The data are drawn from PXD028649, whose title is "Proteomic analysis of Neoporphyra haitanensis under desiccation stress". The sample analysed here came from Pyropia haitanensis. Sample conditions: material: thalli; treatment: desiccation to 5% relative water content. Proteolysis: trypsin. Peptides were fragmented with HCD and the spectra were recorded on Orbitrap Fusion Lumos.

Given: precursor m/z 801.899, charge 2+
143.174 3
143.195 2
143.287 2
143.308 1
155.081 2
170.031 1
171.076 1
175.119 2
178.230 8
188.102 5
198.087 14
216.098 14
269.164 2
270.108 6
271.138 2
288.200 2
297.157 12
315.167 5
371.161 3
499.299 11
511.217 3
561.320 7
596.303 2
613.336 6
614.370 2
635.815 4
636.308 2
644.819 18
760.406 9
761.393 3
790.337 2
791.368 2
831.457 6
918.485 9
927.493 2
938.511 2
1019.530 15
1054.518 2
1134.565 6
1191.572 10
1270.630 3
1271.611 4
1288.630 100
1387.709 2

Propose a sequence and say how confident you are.
1. NTVPGDTSAFNPGGIR (0.99)

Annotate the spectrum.
155.08 int(PG)
175.12 y1+
188.10 a2+
198.09 b2-H2O+
216.10 b2+
270.11 int(PGD)
288.20 y2+
297.16 b3-H2O+
315.17 b3+
499.30 y5+
596.30 y12++
613.34 y6+
635.82 y13-H2O++
636.31 y13-NH3++
644.82 y13++
760.41 y7+
831.46 y8+
918.49 y9+
1019.53 y10+
1134.57 y11+
1191.57 y12+
1270.63 y13-H2O+
1271.61 y13-NH3+
1288.63 y13+
1387.71 y14+

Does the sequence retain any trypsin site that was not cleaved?
There are none.

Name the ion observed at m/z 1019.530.
Peak m/z 1019.530 -> y10+: the last 10 residues (TSAFNPGGIR), charge 1+.